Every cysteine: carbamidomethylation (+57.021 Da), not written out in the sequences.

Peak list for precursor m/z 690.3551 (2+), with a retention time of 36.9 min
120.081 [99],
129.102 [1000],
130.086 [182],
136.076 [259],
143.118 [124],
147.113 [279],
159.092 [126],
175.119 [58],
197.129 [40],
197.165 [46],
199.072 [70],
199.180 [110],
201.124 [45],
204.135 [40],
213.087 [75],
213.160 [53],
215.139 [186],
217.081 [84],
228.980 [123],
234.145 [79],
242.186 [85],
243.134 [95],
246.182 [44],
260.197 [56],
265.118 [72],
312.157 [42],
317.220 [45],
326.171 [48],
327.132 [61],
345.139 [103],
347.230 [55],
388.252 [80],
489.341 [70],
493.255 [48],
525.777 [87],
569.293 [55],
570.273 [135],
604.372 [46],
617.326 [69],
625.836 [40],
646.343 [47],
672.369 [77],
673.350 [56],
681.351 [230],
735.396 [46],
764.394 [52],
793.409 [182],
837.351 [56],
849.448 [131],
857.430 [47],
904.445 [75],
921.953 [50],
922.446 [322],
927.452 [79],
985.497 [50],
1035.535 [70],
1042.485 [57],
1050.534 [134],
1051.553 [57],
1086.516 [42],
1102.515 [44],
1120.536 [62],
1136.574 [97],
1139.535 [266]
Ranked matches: {"ESLKEFEEAGIK": "99%"}
Molecular formula: C61H98N14O22; Monoisotopic mass: 1378.6980 Da; Explained intensity: 51%; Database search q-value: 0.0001; Measured neutral mass: 1378.696 Da
Fragment matches: y_1 = 147.113; y_2 = 260.197; y_3 = 317.220; y_4 = 388.252; y_6 = 646.343; y_7 = 793.409; y_8 = 922.446; y_9 = 1050.534; y_9 2+ = 525.777; y_11 2+ = 625.836; b_2 = 217.081; b_10 = 1120.536; y_1-H2O = 129.102; y_1-NH3 = 130.086; y_8-H2O = 904.445; y_11-NH3 2+ = 617.326; b_2-H2O = 199.072; b_3-H2O = 312.157; b_5-H2O = 569.293; b_5-NH3 = 570.273; b_10-H2O = 1102.515; precursor-H2O 2+ = 681.351; immonium F = 120.081
Likely also present: KIPDYFGEQVGK (2+, m/z 690.86): y_2 = 204.135; b_2 = 242.186; b_6 = 764.394; y_8 = 927.452; y_9 = 1042.485; y_10 = 1139.535

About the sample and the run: enzyme=trypsin. Instrument and fragmentation method: Orbitrap Exploris 480, HCD.